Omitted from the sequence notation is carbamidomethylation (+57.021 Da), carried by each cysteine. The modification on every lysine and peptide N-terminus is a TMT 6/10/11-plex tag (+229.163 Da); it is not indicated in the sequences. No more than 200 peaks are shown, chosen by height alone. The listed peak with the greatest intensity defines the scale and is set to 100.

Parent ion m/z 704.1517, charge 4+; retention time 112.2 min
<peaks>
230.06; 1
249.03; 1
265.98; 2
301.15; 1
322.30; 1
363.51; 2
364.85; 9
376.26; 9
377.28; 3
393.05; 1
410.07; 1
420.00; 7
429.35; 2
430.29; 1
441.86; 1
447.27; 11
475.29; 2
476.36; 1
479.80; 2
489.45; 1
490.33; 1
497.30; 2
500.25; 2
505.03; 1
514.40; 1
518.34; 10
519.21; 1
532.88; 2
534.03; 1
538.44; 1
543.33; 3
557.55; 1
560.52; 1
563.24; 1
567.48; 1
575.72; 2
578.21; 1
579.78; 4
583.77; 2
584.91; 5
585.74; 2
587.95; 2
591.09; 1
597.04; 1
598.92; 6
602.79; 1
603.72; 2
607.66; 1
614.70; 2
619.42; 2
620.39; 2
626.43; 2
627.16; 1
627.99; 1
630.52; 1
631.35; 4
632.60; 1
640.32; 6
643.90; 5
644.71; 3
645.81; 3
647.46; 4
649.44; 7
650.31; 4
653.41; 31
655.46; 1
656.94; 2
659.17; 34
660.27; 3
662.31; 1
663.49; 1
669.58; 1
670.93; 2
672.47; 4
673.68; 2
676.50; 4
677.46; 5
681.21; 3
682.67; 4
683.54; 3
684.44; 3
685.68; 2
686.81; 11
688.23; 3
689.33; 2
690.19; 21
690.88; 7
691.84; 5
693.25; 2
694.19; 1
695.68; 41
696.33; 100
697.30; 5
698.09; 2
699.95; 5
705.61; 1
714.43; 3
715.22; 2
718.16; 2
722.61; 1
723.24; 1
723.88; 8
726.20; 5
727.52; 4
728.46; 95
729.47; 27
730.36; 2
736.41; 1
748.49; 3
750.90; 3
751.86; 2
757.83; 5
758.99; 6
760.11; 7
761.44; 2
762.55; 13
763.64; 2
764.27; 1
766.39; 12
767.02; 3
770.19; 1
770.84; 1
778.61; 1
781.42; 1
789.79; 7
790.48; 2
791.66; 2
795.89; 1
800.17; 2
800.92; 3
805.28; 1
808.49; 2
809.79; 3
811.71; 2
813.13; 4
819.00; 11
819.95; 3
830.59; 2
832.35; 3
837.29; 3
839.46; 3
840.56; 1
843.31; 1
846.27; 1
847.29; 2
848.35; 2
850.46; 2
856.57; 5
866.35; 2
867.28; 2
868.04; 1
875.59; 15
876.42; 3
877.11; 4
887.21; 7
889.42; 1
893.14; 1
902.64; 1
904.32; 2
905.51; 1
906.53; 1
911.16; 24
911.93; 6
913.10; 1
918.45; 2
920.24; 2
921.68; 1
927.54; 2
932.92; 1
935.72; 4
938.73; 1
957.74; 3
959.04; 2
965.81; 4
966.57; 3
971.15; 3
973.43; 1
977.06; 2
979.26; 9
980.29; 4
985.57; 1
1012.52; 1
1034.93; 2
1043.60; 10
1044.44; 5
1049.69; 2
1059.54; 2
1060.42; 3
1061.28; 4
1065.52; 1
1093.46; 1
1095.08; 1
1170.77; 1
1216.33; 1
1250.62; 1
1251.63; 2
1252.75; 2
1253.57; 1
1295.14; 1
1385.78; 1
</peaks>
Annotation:
376.26	y1 +K
447.27	y2 +A
518.34	y3 +A
631.35	y4 +L
728.46	y5 +P
364.85	y5(2+)
856.57	y6 +Q
758.99	y12(2+)
935.72	y15(2+) +DHT
543.33	b3 +ALE
762.55	b12(2+)
819.00	b13(2+) +L
875.59	b14(2+) +L
911.16	b15(2+) +A
979.26	b16(2+) +H
653.41	b16(3+)
1043.60	b17(2+) +Q
696.33	b17(3+)
766.39	b19(3+) +PL
690.19	b17-H2O(3+)
377.28	y1 iso1
519.21	y3 iso1
729.47	y5 iso1
Sequences that fit:
1. ALEGCSPDHTIILLAHQPLAAK	99%
PTMs: only the fixed ones
Elemental formula: C120[13C]8H211N31[15N]2O35S
Mass error: +3.6 ppm
Intensity explained: 47%
Backbone bonds with an ion: 13 of 21
Taxon: Homo sapiens
Observed mass: 2812.578 Da

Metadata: Taxon: Homo sapiens. The peptides result from digestion with trypsin. The peptide ions were fragmented by CID; the mass spectrometer was Orbitrap Fusion. Fragment tolerance: 0.5 m/z.